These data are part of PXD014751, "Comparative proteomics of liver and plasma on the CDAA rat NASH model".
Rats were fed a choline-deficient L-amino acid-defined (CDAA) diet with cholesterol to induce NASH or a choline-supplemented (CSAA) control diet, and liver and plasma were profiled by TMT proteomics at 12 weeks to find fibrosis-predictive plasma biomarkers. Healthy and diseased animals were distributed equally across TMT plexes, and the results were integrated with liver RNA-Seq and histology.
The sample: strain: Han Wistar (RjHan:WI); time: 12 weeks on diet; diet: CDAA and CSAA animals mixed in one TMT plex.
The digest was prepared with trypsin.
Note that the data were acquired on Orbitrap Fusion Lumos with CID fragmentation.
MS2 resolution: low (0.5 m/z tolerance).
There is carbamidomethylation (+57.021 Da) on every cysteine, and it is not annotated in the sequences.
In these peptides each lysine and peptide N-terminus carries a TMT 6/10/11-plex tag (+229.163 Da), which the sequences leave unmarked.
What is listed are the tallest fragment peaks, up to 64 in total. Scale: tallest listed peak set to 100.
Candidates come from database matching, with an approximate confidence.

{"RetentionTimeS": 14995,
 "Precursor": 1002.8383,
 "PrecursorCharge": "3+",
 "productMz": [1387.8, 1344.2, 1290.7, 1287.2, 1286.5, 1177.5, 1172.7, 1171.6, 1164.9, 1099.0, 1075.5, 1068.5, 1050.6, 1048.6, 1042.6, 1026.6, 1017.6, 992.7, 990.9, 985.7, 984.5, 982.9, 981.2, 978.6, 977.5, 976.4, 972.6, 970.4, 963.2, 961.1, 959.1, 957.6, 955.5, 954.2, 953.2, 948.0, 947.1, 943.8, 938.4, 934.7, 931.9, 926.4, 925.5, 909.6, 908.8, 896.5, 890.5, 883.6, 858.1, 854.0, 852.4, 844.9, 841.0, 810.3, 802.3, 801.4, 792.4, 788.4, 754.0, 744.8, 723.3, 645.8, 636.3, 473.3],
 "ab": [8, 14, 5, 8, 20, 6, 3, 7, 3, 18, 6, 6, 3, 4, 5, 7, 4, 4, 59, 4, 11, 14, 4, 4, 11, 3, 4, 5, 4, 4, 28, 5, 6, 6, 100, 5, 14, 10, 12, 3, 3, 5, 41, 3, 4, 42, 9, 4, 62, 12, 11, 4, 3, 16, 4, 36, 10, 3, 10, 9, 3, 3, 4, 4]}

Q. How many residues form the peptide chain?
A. It has 23 residues.

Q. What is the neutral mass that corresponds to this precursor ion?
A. Result 3005.493 Da; calc: (m/z − 1.00728) × 3.

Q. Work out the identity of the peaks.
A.
744.8,b12-H2O^2+
754.0,b12^2+
792.4,y5
801.4,y12^2+
810.3,b13^2+
854.0,b14^2+
938.4,y6-NH3
955.5,y6
977.5,b7
978.6,b7 iso1
982.9,b16^2+
1026.6,b17^2+
1042.6,y7
1048.6,b8
1171.6,y8
1172.7,y8 iso1
1177.5,b9
1286.5,b19^2+
1290.7,b10
1344.2,b20^2+
1387.8,y10 or b21^2+

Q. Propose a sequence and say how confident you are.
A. TAFDEAIAELDTLSEESYKDSTL (prob. 99%)

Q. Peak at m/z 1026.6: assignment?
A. The peak at m/z 1026.6 comes from b17^2+, that is, the first 17 residues (TAFDEAIAELDTLSEES), charge 2+.

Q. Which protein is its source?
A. 14-3-3 protein zeta/delta (Ywhaz, P63102), residues 194 to 216.

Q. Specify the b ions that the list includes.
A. b7, b8, b9, b10, b12, b13, b14, b16, b17, b19 and b20.

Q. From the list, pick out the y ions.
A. y5, y6, y7, y8 and y12.